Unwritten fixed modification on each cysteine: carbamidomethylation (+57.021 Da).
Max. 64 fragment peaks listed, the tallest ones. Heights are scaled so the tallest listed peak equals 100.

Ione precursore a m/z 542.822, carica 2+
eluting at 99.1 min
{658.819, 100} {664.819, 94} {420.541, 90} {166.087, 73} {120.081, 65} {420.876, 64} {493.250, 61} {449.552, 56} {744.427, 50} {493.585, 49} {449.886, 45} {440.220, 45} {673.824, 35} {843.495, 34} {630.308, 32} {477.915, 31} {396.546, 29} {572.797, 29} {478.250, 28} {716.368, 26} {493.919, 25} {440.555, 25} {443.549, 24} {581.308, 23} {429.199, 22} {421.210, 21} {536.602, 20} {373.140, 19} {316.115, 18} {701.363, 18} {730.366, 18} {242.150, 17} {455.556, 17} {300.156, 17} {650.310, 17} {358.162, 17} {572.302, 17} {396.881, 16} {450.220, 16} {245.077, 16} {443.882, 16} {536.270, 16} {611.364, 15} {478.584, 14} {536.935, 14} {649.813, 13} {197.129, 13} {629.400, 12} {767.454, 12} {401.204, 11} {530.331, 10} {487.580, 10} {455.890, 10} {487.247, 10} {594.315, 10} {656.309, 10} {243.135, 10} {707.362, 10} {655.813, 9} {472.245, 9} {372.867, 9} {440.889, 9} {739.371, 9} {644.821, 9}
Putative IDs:
  AAVVDVIREL (strong)
Modified residues: none | Chemical formula: C48H85N13O15 | Matched intensity: 8% | Cleavages seen: 4 of 9 | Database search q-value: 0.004 | Protein's organism: Homo sapiens
Interpreted peaks: 242.150 -> b3, 243.135 -> y2-H2O, 530.331 -> y4, 629.400 -> y5, 744.427 -> y6, 843.495 -> y7

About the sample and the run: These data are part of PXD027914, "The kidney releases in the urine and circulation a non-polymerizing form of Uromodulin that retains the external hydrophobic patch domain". Biological source: Homo sapiens. Peptides were produced with chymotrypsin as the protease. Ions fragmented via HCD.